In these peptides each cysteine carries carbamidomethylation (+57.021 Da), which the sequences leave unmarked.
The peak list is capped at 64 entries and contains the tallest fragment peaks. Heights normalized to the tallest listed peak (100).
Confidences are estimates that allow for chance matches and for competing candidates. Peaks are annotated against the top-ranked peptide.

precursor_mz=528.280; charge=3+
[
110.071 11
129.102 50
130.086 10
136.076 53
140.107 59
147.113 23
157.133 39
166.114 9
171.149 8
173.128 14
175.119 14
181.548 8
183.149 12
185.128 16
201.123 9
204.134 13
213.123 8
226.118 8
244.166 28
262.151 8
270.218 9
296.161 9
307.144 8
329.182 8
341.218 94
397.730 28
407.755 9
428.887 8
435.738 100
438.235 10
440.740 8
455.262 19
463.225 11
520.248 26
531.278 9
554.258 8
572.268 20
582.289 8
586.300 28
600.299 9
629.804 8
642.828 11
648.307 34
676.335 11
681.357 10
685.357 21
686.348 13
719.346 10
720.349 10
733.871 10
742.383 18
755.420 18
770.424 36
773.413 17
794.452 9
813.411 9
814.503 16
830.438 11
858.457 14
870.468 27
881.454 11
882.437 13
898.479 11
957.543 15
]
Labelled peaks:
ion	m/z
y1-H2O	129.102
y1-NH3	130.086
y1	147.113
y2	244.166
y3	341.218
y4-NH3	438.235
y4	455.262
b5-H2O	554.258
b5	572.268
y5	586.300
b6	685.357
y12-NH3++	733.871
y12++	742.383
y6	770.424
b7	813.411
y7-NH3	881.454
y7	898.479
Ranked matches:
1. VNKDDIQK(prop)MNPPK: 0.90
Mods: propionylation on K8; Elemental formula: C68H115N19O22S; Calculated mass: 1581.8185 Da; Explained intensity: 34%; Cleavages seen: 9 of 12; Residues the ladder does not order: N2-D5

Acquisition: Organisms in this study: Escherichia coli and Homo sapiens. Sample details: strain: A549; material: cells; treatment: no fixation; dose: 1 mM labeling reagent; time: 30 min labeling; medium: Ham's F-12K with 10% FBS. Enzyme used for proteolysis: trypsin. The instrument was Orbitrap Eclipse, and the fragmentation method was HCD.